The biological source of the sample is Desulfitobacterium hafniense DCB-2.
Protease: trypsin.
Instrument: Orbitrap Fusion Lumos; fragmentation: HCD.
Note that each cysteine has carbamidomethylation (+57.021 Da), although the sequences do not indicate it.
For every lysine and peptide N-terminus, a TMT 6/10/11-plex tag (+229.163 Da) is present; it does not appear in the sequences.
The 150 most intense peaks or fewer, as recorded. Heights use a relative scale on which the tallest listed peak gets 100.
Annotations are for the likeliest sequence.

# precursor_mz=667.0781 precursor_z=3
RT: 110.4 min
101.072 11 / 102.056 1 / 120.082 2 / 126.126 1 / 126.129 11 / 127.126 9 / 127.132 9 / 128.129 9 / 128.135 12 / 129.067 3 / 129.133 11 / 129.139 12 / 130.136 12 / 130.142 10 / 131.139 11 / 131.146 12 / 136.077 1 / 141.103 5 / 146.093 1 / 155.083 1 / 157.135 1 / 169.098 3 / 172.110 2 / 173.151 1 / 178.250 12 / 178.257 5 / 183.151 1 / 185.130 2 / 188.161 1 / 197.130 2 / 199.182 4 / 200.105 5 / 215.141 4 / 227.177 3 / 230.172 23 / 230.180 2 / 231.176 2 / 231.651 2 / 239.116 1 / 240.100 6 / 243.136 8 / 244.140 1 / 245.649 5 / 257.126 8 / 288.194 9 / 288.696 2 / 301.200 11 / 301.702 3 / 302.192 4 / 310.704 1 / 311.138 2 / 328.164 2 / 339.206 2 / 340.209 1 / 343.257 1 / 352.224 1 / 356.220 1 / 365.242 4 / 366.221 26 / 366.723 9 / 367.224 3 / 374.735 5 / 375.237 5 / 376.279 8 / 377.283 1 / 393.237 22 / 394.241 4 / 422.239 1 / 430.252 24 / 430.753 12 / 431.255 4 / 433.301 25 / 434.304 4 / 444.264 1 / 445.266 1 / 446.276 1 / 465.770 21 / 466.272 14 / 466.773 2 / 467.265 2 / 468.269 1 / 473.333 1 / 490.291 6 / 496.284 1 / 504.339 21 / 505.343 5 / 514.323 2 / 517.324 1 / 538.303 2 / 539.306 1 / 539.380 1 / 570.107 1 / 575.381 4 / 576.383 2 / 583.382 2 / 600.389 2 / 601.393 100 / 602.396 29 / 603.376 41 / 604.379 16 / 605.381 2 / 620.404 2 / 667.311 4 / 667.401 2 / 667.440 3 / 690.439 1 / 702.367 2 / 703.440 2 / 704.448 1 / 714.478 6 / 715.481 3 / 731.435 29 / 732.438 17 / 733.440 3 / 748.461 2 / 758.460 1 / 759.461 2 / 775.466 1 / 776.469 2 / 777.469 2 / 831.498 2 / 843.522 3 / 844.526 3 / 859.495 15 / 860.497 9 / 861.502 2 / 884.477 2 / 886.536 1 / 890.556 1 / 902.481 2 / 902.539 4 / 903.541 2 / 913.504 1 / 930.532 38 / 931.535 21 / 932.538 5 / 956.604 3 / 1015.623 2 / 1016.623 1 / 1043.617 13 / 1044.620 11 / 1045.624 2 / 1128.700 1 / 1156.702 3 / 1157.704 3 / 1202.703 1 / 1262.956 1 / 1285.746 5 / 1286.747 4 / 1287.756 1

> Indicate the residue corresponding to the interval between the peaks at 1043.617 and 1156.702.
Gap: 113.085 | Match: leucine or isoleucine (L/I) | Residue mass: 113.084

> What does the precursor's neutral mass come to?
1998.212 Da, the result of (m/z minus 1.00728) times 3.

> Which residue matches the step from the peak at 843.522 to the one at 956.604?
The interval measures 113.082 and matches leucine or isoleucine (L/I), residue mass 113.084.

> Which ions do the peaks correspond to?
101.07	immonium Q
102.06	immonium E
126.13	reporter
126.13	reporter
127.13	reporter
127.13	reporter
128.13	reporter
128.14	reporter
129.07	internal AG
129.13	reporter
129.14	reporter
130.14	reporter
130.14	reporter
131.14	reporter
131.15	reporter
136.08	immonium Y
141.10	internal PA-CO
157.14	internal AI-CO
169.10	internal PA
172.11	internal QA-CO
185.13	internal AI
199.18	internal IL-CO
200.11	internal QA
215.14	internal LE-CO
227.18	internal IL
230.17	cleaved tag
231.18	cleaved tag+i
243.14	internal LE
244.14	internal LE+i
257.13	internal QQ
301.20	y4(2+)
301.70	y4(2+)+i
328.16	internal QQA
339.21	internal PIQ
356.22	internal ILE
365.24	a1
376.28	y1
377.28	y1+i
393.24	b1
394.24	b1+i
433.30	y2
434.30	y2+i
467.27	internal PIQQ
468.27	internal PIQQ+i
490.29	b2
504.34	y3
505.34	y3+i
538.30	internal PIQQA
539.31	internal PIQQA+i
575.38	a3
576.38	a3+i
583.38	y4-H2O
601.39	y4
602.40	y4+i
603.38	b3
604.38	b3+i
605.38	b3+2i
703.44	a4
704.45	a4+i
714.48	y5
715.48	y5+i
731.44	b4
732.44	b4+i
733.44	b4+2i
831.50	a5
843.52	y6
844.53	y6+i
859.50	b5
860.50	b5+i
861.50	b5+2i
902.54	a6
903.54	a6+i
913.50	b6-NH3
930.53	b6
931.54	b6+i
932.54	b6+2i
956.60	y7
1015.62	a7
1016.62	a7+i
1043.62	b7
1044.62	b7+i
1045.62	b7+2i
1156.70	b8
1157.70	b8+i
1285.75	b9
1286.75	b9+i
1287.76	b9+2i

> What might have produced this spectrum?
YPIQQAILEIPAGK
Probability: 99%